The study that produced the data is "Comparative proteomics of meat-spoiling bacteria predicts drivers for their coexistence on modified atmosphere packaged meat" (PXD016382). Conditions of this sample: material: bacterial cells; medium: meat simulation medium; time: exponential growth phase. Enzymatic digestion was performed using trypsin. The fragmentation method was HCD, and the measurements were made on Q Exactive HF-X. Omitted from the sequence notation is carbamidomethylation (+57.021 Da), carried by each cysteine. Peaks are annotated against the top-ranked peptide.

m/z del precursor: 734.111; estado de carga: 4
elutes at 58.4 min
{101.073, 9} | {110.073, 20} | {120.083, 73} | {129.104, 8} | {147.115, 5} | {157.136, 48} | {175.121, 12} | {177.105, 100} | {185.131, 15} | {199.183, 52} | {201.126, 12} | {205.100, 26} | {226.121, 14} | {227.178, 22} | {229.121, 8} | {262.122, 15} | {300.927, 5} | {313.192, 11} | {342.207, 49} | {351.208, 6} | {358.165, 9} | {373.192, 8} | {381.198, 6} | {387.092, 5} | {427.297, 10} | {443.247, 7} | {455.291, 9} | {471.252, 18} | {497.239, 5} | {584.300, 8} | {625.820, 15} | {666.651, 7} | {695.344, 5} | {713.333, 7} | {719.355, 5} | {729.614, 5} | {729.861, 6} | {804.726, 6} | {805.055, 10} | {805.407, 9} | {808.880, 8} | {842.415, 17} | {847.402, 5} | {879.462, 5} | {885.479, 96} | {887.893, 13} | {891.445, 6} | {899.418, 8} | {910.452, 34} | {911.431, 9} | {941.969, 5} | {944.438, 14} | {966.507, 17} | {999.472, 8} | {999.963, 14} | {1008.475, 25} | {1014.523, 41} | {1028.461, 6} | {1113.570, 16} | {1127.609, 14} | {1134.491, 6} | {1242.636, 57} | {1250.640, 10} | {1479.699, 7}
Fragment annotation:
imm(Q) 101.073
imm(H) 110.073
imm(F) 120.083
y1-18 129.104
y1 147.115
a2 177.105
b2 205.100
b3 262.122
int. AIQ 313.192
y3 351.208
y11^2+ 625.820
y18^3+ 666.651
y6 695.344
p-18^4+ 729.614
p-17^4+ 729.861
y21^3+ 804.726
y21^3+ 13C 805.055
y22^3+ 842.415
y8 879.462
y23^3+ 891.445
y24^3+ 910.452
y17^2+ 941.969
y9 966.507
y18^2+ 999.472
y10 1113.570
y11 1250.640
Top hit: GFGFIEREN(deam)GDDVFVHFSAIQSEGFK (favoured)
Measured neutral mass: 2932.415 Da